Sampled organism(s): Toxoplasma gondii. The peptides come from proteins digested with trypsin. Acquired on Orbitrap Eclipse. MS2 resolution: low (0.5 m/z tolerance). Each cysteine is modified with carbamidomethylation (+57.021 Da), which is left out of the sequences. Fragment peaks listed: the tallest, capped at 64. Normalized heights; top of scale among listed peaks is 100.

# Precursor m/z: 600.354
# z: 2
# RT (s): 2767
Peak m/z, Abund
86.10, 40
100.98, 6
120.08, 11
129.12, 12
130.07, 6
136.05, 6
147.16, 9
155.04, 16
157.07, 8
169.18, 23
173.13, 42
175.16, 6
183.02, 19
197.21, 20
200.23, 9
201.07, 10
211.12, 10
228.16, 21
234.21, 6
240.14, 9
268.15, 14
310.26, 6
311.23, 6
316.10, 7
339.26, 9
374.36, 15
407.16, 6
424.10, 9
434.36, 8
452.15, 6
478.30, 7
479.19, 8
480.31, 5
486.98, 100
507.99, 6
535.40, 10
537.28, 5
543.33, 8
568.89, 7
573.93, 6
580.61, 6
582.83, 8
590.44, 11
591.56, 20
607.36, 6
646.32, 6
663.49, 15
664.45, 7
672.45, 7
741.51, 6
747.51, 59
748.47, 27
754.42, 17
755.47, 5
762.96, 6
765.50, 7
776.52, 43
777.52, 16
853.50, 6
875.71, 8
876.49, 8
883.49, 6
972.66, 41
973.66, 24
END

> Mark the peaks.
ion	m/z
y(1)	147.16
y(2)	234.21
y(4)	434.36
y(5)	535.40
y(5)++	268.15
y(6)	663.49
y(7)	776.52
y(8)	875.71
y(9)	972.66
y(9)++	486.98
b(2)	228.16
b(5)	537.28
b(8)	853.50
y(1)-H2O	129.12
y(6)-NH3	646.32
b(2)-NH3	211.12
b(4)-NH3	407.16
a(2)	200.23
precursor-H2O++	591.56
y(6) 13C	664.45
y(7) 13C	777.52
y(9) 13C	973.66

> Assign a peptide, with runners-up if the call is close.
1. LNPVIQTSLSK, 99%

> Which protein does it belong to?
Uncharacterized protein (TGME49_250820, A0A125YIE5), residues 1098 to 1108.

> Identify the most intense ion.
The ion y(9)++ accounts for m/z 486.98: the last 9 residues (PVIQTSLSK), charge 2+.

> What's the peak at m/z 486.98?
The ion observed at m/z 486.98 is y(9)++. It represents the last 9 residues (PVIQTSLSK), charge 2+.